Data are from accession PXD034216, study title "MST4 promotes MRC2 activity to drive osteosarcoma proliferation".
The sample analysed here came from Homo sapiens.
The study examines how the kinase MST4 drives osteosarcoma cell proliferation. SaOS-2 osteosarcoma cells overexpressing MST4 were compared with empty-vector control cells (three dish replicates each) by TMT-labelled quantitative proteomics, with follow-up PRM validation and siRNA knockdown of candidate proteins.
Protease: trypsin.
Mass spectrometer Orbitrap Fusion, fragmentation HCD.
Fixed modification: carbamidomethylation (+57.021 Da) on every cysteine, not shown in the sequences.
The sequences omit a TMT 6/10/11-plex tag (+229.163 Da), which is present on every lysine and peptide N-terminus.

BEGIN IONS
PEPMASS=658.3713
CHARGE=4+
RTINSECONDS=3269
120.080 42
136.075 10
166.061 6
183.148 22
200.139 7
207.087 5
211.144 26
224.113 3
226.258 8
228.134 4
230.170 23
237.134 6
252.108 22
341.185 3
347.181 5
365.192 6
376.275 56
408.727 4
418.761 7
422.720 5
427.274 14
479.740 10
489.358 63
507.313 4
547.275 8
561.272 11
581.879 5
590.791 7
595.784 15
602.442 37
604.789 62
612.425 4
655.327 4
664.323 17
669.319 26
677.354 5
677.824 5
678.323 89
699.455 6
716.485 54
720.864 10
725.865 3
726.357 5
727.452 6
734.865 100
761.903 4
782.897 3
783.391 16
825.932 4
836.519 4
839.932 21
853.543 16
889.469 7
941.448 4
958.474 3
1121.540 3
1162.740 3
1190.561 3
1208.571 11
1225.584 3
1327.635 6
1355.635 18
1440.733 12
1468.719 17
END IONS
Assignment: AREEENYSFLPLVHNIIK
Chance of being right: 0.99
Error: -2.8 ppm | Bonds covered: 13 of 17 | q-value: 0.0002 | Protein: Mediator of RNA polymerase II transcription subunit 9 (MED9, Q9NWA0) | Protein positions: 57-74 | Measured neutral mass: 2629.456 Da
What each peak is: 120.080 -> immonium F, 136.075 -> immonium Y, 183.148 -> internal LP-CO, 200.139 -> internal NI-CO, 211.144 -> internal LP, 224.113 -> internal HN-CO, 228.134 -> internal NI, 230.170 -> tag ion, 237.134 -> internal VH, 252.108 -> internal HN, 365.192 -> internal HNI, 376.275 -> y1, 418.761 -> y5-NH3^2, 422.720 -> b5^2, 427.274 -> y5^2, 479.740 -> b6^2, 489.358 -> y2, 561.272 -> b7^2, 581.879 -> y8^2, 595.784 -> b8-H2O^2, 602.442 -> y3, 604.789 -> b8^2, 669.319 -> b9-H2O^2, 678.323 -> b9^2, 699.455 -> y4-NH3, 716.485 -> y4, 725.865 -> b10-H2O^2, 726.357 -> b10-NH3^2, 734.865 -> b10^2, 783.391 -> b11^2, 836.519 -> y5-NH3, 839.932 -> b12^2, 853.543 -> y5, 889.469 -> b13^2, 941.448 -> b6-NH3, 958.474 -> b6, 1121.540 -> b7, 1162.740 -> y8, 1190.561 -> b8-H2O, 1208.571 -> b8, 1327.635 -> a9, 1355.635 -> b9, 1440.733 -> a10, 1468.719 -> b10